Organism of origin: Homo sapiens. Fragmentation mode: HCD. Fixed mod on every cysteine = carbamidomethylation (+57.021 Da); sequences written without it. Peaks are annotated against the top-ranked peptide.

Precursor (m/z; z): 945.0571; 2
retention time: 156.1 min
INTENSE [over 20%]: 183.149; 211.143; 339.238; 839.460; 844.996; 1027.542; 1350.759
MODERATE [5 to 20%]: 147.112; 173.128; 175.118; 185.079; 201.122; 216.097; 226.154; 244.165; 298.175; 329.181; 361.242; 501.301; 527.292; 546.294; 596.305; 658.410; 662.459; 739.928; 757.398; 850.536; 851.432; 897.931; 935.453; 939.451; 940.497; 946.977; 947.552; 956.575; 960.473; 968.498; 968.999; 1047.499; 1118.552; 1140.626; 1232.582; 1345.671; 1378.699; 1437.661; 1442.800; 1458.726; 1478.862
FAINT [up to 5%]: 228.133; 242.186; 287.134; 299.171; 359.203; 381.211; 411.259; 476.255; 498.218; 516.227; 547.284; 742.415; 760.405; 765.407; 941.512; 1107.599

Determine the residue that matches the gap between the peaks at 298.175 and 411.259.
They sit 113.084 apart, and that matches leucine or isoleucine (L/I) (residue mass 113.084).

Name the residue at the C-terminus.
Lysine, written K.

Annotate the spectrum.
147.11 y1, 173.13 a2, 201.12 b2, 226.15 y2-H2O, 244.17 y2, 298.18 b3, 339.24 int. PIK, 381.21 int. PPVS, 411.26 b4, 546.29 y5, 596.31 int. PPVSSQ, 662.46 int. PIKPLI, 739.93 y14^2, 742.42 y7, 839.46 y8, 845.00 y16^2, 940.50 y9, 1027.54 y10, 1140.63 y11, 1350.76 y13, 1478.86 y14

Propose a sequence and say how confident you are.
#1 TVPIKPLISTPPVSSQPK	99%

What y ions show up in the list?
y1, y2, y5, y7, y8, y9, y10, y11, y13, y14 and y16.

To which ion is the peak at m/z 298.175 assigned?
The peak at m/z 298.175 belongs to b3, i.e. the first 3 residues (TVP), charge 1+.

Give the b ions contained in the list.
b2, b3 and b4.

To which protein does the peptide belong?
WW domain-containing adapter protein with coiled-coil (WAC, Q9BTA9), residues 462 to 479.